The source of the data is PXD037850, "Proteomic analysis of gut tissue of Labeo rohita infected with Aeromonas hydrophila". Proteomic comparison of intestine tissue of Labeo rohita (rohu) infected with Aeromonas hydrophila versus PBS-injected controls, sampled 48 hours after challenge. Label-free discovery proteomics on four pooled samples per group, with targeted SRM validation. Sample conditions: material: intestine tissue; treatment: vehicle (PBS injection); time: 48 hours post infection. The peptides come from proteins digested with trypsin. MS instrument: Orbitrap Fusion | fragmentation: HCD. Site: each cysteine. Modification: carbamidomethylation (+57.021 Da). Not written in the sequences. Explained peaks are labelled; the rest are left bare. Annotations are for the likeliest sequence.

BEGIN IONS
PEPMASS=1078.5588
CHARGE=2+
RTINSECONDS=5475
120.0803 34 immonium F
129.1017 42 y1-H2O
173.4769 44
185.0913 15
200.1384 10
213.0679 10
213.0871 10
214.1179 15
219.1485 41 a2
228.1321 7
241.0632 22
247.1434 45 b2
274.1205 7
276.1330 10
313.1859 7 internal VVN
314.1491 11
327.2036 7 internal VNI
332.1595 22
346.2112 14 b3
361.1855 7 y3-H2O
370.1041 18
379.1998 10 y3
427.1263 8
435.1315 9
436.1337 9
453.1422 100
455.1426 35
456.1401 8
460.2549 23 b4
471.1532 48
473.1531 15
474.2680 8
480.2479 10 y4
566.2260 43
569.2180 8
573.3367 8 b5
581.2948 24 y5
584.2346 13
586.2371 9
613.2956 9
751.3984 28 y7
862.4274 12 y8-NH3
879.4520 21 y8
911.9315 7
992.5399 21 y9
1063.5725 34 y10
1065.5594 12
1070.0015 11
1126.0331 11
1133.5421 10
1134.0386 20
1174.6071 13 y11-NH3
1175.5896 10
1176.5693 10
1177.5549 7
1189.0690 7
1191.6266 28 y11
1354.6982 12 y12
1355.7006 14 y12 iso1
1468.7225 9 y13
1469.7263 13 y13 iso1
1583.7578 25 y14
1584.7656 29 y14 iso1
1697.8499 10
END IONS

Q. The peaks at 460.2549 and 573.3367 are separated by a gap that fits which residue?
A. It works out to 113.0818, which fits leucine or isoleucine (L/I) (residue mass 113.0841).

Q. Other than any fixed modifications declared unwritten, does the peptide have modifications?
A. No.

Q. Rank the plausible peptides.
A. FVVNIDNYQALQGLTTTMK - high